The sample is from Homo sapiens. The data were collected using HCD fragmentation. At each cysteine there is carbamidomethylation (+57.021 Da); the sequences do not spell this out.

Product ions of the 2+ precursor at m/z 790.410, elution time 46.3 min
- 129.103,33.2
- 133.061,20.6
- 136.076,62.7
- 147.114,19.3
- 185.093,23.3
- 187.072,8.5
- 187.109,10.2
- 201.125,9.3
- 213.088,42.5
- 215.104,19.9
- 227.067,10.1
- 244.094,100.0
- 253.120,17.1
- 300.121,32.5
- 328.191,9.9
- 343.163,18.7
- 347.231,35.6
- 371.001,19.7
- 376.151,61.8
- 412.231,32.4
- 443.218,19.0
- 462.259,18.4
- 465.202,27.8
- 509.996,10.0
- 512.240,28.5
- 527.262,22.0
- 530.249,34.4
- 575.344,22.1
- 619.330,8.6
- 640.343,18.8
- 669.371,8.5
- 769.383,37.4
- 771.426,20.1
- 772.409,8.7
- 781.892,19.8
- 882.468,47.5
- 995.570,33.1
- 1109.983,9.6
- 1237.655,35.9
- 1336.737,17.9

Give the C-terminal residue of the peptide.
Lysine [K].

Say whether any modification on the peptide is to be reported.
No, nothing to report.

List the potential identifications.
DQVNQLLELDHQK
How sure: very strong, 99%
Could also be: none in contention

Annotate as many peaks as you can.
{"y1-H2O": 129.103, "y1": 147.114, "b2-NH3": 227.067, "b2": 244.094, "b3": 343.163, "y3": 412.231, "y4": 527.262, "y10++": 619.330, "y5": 640.343, "y6": 769.383, "precursor-NH3++": 781.892, "y7": 882.468, "y8": 995.570, "y10": 1237.655, "y11": 1336.737}

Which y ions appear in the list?
y1, y3, y4, y5, y6, y7, y8, y10 and y11.